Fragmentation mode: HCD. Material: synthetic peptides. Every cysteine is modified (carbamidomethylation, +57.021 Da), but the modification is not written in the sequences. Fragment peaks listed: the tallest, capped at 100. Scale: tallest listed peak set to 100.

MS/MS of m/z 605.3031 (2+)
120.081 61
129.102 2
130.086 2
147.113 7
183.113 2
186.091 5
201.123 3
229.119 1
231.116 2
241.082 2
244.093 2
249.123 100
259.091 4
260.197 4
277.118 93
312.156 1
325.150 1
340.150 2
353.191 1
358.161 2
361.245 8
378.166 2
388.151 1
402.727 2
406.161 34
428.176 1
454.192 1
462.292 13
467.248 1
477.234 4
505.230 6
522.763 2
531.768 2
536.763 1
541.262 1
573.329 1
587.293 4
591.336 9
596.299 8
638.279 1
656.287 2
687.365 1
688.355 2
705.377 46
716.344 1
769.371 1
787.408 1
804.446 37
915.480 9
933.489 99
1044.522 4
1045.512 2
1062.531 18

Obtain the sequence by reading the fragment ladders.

The neutral mass of the precursor (m/z 605.3031, 2+) is 1208.592 Da.

y series | from C-terminus | start H2O + H+ (19.018):
y1 147.113: +128.095 = K
y2 260.197: +113.084 = L/I
y3 361.245: +101.048 = T
y4 462.292: +101.047 = T
y5 591.336: +129.044 = E
y6 705.377: +114.041 = N
y7 804.446: +99.069 = V
y8 933.489: +129.043 = E
y9 1062.531: +129.042 = E
The whole peptide (MH+) lies 147.07 above the last y ion, matching F

Reading from the N-terminal end, the b series starts at a proton (1.007):
b2 277.118: +276.111 = a gap, perhaps E + F
b3 406.161: +129.043 = E
b4 505.230: +99.069 = V

Peptide match FEEVNETTLK; calc. mass 1208.592 Da. Caveat: nothing in these steps tells L from I.

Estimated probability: 99%
What each peak is: {"120.081": "imm. F", "129.102": "y1-H2O", "130.086": "y1-NH3", "147.113": "y1", "201.123": "internal-EV-CO", "229.119": "internal-EV", "241.082": "internal-EE-H2O", "244.093": "internal-NE", "249.123": "a2", "259.091": "internal-EE", "260.197": "y2", "277.118": "b2", "340.150": "internal-EEV-H2O", "353.191": "y6(2+)", "358.161": "internal-EEV", "361.245": "y3", "378.166": "a3", "388.151": "b3-H2O", "402.727": "y7(2+)", "406.161": "b3", "462.292": "y4", "467.248": "y8(2+)", "477.234": "a4", "505.230": "b4", "522.763": "y9-H2O(2+)", "531.768": "y9(2+)", "573.329": "y5-H2O", "591.336": "y5", "596.299": "p-H2O(2+)", "687.365": "y6-H2O", "688.355": "y6-NH3", "705.377": "y6", "804.446": "y7", "915.480": "y8-H2O", "933.489": "y8", "1044.522": "y9-H2O", "1045.512": "y9-NH3", "1062.531": "y9"}